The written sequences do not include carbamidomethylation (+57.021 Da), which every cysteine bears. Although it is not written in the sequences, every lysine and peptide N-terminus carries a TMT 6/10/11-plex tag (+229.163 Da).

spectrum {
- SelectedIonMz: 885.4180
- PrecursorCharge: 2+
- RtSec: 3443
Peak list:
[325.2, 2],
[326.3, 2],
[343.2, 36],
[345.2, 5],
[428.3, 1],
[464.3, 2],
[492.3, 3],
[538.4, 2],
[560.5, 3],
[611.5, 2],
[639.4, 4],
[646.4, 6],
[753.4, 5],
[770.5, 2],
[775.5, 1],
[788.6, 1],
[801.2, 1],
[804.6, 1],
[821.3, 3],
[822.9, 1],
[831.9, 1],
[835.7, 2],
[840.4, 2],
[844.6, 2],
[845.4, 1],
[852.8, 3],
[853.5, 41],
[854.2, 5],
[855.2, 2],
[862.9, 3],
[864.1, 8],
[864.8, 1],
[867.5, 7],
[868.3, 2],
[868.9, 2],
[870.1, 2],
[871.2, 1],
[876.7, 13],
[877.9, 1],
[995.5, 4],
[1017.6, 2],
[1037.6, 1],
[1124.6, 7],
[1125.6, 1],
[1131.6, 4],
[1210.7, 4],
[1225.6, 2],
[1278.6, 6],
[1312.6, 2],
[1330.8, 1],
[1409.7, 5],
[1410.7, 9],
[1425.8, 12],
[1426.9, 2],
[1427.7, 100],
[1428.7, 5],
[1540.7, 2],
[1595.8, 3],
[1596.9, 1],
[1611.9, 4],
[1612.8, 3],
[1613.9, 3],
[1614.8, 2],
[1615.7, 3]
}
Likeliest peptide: DFFNQNETSDPAR
Match confidence: 0.99
Modifications: only the fixed ones
Formula: C73[13C]4H113N20[15N]O27
Theoretical neutral mass: 1768.8219 Da
Mass error: -0.3 ppm
Matched intensity: 76%
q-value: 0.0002
From protein: Probable ATP-dependent RNA helicase DHX35 (DHX35, Q9H5Z1)
Taxon: Homo sapiens
Measured neutral mass: 1768.821 Da
Ion assignments: y(3) +PAR at 343.2 | y(6) +TSD at 646.4 | y(9) +QNE at 1017.6 | y(10) +N at 1131.6 | y(11) +F at 1278.6 | y(12) +F at 1425.8 | b(1) +D at 345.2 | b(2) +F at 492.3 | b(3) +F at 639.4 | b(4) +N at 753.4 | b(6) +QN at 995.5 | b(7) +E at 1124.6 | b(8) +T at 1225.6 | b(9) +S at 1312.6 | b(10) +D at 1427.7 | b(12) +PA at 1595.8 | y(3)-NH3 at 326.3 | b(10)-H2O at 1409.7 | b(10)-NH3 at 1410.7 | a(2) at 464.3 | a(5) at 853.5 | parent-H2O 2+ at 876.7 | b(7) 13C at 1125.6 | y(12) 13C at 1426.9 | b(10) 13C at 1428.7 | b(12) 13C at 1596.9

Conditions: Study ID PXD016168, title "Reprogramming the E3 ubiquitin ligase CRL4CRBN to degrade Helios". Species: Homo sapiens. Recorded for this sample: run type: fraction series; strain: Jurkat; material: cells; health: T-cell acute lymphoblastic leukemia cell line; time: 4 hours; tmt channels: vehicle (DMSO) x3, ALV1 1 µM, ALV2 1 µM; fraction: 15. The protease used was trypsin. Instrument = Orbitrap Fusion Lumos; fragmentation = CID. The fragment scans are low resolution (about ±0.5 m/z).